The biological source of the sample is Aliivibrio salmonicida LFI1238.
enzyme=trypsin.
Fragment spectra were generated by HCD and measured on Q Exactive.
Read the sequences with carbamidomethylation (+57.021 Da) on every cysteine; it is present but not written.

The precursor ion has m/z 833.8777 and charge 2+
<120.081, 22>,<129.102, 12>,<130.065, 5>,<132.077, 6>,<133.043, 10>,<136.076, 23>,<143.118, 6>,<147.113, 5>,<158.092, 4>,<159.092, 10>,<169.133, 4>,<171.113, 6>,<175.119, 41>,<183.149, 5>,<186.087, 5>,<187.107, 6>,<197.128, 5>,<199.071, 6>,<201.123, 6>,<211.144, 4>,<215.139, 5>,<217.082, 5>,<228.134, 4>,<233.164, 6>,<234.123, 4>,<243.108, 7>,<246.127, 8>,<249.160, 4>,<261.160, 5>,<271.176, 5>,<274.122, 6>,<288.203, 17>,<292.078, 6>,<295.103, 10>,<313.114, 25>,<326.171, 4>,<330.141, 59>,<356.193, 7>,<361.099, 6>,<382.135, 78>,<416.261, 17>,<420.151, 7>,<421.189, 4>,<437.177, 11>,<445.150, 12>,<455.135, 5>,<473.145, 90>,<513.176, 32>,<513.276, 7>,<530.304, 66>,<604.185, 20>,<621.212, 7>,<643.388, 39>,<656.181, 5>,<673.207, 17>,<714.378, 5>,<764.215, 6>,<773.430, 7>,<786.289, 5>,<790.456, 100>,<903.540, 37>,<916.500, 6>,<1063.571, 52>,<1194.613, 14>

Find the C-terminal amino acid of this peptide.
Residue: arginine (R).

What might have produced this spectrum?
[Gln->pyro-Glu]-QSNCMCIFINQIR 0.99

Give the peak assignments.
immonium F: 120.081
immonium C(cam): 133.043
y1-NH3: 158.092
y1: 175.119
b2: 199.071
int. IN: 228.134
int. IF-CO: 233.164
int. NQ: 243.108
int. CI-CO: 246.127
int. IF: 261.160
y2-NH3: 271.176
int. CI: 274.122
y2: 288.203
int. CM: 292.078
b3-H2O: 295.103
b3: 313.114
int. INQ: 356.193
y3: 416.261
int. CIF: 421.189
a4: 445.150
b4-H2O: 455.135
b4: 473.145
y4-NH3: 513.276
y4: 530.304
b5: 604.185
y5: 643.388
b6: 764.215
y6-NH3: 773.430
y6: 790.456
y7: 903.540
y8: 1063.571
y9: 1194.613

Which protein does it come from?
Protein RecA (recA, B6ENH8), residues 183 to 195.

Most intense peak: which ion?
The signal at m/z 790.456 is annotated y6: the last 6 residues (FINQIR), charge 1+.

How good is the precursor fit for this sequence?
Theoretical m/z = 833.8786, thus error = -1.0 ppm.